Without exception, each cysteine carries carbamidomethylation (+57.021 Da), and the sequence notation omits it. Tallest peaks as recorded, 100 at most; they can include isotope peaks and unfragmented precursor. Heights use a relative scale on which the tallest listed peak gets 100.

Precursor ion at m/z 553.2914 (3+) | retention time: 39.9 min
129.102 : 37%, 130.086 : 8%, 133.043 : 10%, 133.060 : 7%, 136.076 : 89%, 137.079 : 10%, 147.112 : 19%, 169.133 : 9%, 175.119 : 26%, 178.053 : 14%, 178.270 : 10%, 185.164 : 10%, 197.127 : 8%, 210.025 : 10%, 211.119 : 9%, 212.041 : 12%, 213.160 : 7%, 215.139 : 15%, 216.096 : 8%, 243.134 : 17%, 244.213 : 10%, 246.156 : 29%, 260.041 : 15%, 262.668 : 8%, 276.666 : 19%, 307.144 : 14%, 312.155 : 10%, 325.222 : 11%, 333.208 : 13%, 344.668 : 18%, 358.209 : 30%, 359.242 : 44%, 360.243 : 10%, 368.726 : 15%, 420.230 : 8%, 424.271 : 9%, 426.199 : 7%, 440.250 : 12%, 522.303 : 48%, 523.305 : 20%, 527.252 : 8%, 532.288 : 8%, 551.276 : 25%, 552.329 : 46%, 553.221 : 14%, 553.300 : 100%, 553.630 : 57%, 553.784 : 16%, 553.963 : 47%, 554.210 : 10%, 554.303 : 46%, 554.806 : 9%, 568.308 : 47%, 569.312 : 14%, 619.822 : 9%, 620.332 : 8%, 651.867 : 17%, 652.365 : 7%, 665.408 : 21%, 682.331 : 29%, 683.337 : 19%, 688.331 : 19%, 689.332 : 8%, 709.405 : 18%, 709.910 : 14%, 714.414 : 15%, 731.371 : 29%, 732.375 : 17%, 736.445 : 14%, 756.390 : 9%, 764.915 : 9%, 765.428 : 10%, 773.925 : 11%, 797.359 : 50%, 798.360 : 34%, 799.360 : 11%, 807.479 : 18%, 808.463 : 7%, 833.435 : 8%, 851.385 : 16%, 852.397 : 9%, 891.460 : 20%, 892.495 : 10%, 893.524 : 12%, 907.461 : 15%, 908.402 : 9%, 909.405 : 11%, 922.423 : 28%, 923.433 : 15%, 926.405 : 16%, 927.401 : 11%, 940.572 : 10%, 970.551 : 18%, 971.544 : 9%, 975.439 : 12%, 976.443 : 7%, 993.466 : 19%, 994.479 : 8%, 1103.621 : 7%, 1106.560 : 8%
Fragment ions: 147.112 y1, 307.144 y2, 420.230 y3, 551.276 y4, 688.331 y5, 344.668 y5^2, 851.385 y6, 426.199 y6^2, 922.423 y7, 993.466 y8, 1106.560 y9, 424.271 b4, 276.666 b5^2, 665.408 b6, 333.208 b6^2, 736.445 b7, 368.726 b7^2, 807.479 b8, 970.551 b9, 619.822 b11^2, 756.390 b13^2, 129.102 y1-H2O, 130.086 y1-NH3, 211.119 b2-NH3, 133.043 imm(C(cam)), 136.076 imm(Y), 137.079 imm(Y) 13C, 689.332 y5 13C, 923.433 y7 13C, 994.479 y8 13C
Peptide: ARPVQIAAYHMLCK
How sure: 99%
PTMs: only the fixed ones | Mass error: -4.1 ppm | Intensity explained: 29% | Bonds covered: 10 of 13 | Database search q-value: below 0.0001 | Protein: E3 ubiquitin-protein ligase listerin (Ltn1, Q6A009) | Residues: 1395-1408 | Protein's organism: Mus musculus | Measured neutral mass: 1656.852 Da
Probably co-isolated: KPVDQYEDCYLAR (3+, m/z 552.93): 175.119 y1, 246.156 y2, 325.222 b3, 359.242 y3, 440.250 b4, 522.303 y4, 568.308 b5, 682.331 y5, 731.371 b6, 797.359 y6, 926.405 y7, 975.439 b8

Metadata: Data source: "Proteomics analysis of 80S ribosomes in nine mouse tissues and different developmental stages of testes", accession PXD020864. Sample from Mus musculus. Experimental condition: material: liver; time: adult; extract: 80S ribosome (monosome) proteins. Cleavage enzyme: trypsin. Fragmentation: HCD; instrument: Orbitrap Fusion Lumos.